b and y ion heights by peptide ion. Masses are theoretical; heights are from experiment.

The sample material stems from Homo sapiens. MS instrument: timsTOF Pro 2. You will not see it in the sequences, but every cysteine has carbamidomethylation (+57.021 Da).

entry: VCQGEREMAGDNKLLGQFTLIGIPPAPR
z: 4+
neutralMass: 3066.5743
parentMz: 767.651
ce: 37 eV
peak_list:
  220.63: 58  # y4++
  260.11: 56  # b2
  269.16: 100  # y5++
  440.26: 62  # y4
  531.23: 39  # b9++
  537.31: 100  # y5
  650.40: 50  # y6
  674.27: 39  # b12++
  707.42: 55  # y7
  820.50: 29  # y8
  851.41: 60  # b15++
  859.37: 32  # b7
  933.59: 22  # y9
  943.95: 30  # b17++
  990.41: 28  # b8
  1017.48: 49  # b18++
  1061.45: 28  # b9
  1068.00: 29  # b19++
  1118.47: 13  # b10
  1124.55: 71  # b20++
  1169.63: 48  # y22++
  1209.60: 49  # b22++
  1233.50: 16  # b11
  1266.14: 55  # b23++

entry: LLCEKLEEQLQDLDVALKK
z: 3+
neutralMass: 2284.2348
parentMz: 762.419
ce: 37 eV
peak_list:
  387.21: 50  # b3
  451.27: 51  # y8++
  459.33: 48  # y4
  508.26: 75  # b8++
  515.30: 52  # y9++
  558.40: 48  # y5
  571.84: 41  # y10++
  572.29: 100  # b9++
  644.34: 73  # b5
  673.42: 31  # y6
  700.39: 52  # y12++
  750.37: 33  # b12++
  757.43: 62  # b6
  786.51: 26  # y7
  864.43: 51  # b14++
  885.50: 59  # y15++
  886.47: 34  # b7
  901.54: 83  # y8
  913.96: 47  # b15++
  949.48: 37  # b16++
  1006.02: 51  # b17++
  1015.51: 52  # b8
  1029.59: 51  # y9
  1030.04: 42  # y17++
  1086.58: 5  # y18++
  1142.68: 16  # y10
  1143.57: 34  # b9
  1256.66: 31  # b10

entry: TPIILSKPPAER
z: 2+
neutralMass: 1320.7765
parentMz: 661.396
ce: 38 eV
peak_list:
  312.19: 92  # b3
  569.30: 100  # y5
  784.43: 65  # y7
  897.52: 78  # y8
  1123.68: 85  # y10

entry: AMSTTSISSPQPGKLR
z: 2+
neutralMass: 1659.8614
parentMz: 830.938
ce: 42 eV
peak_list:
  290.12: 100  # b3
  391.16: 40  # b4
  492.21: 80  # b5
  570.37: 44  # y5
  579.24: 55  # b6
  692.33: 55  # b7
  698.43: 28  # y6
  779.36: 33  # b8
  795.48: 73  # y7
  866.39: 54  # b9
  882.52: 55  # y8
  969.55: 74  # y9
  1082.63: 48  # y10
  1091.50: 35  # b11
  1169.66: 74  # y11
  1270.71: 28  # y12
  1373.67: 33  # b14
  1458.79: 38  # y14
  1486.76: 9  # b15

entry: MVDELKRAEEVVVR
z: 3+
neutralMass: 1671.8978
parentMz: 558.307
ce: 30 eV
peak_list:
  346.14: 36  # b3
  373.26: 22  # y3
  472.32: 9  # y4
  475.19: 29  # b4
  479.28: 26  # y8++
  543.32: 27  # y9++
  588.27: 20  # b5
  601.37: 36  # y5
  650.83: 33  # b11++
  664.39: 32  # y11++
  700.37: 27  # b12++
  721.90: 100  # y12++
  730.41: 17  # y6
  771.44: 38  # y13++
  801.45: 9  # y7

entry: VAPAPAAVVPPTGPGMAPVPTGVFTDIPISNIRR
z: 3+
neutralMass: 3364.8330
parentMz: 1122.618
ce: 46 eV
peak_list:
  339.20: 52  # b4
  436.26: 65  # b5
  507.29: 16  # b6
  542.32: 75  # y9++
  578.33: 44  # b7
  592.84: 53  # y10++
  677.40: 72  # b8
  776.47: 48  # b9
  843.47: 53  # y15++
  873.52: 36  # b10
  968.60: 7  # y8
  1119.61: 55  # y21++
  1295.69: 100  # y25++
  1345.23: 60  # y26++
  1394.76: 49  # y27++
  1430.28: 67  # y28++
  1430.81: 33  # y12
  1465.80: 42  # y29++
  1514.33: 22  # y30++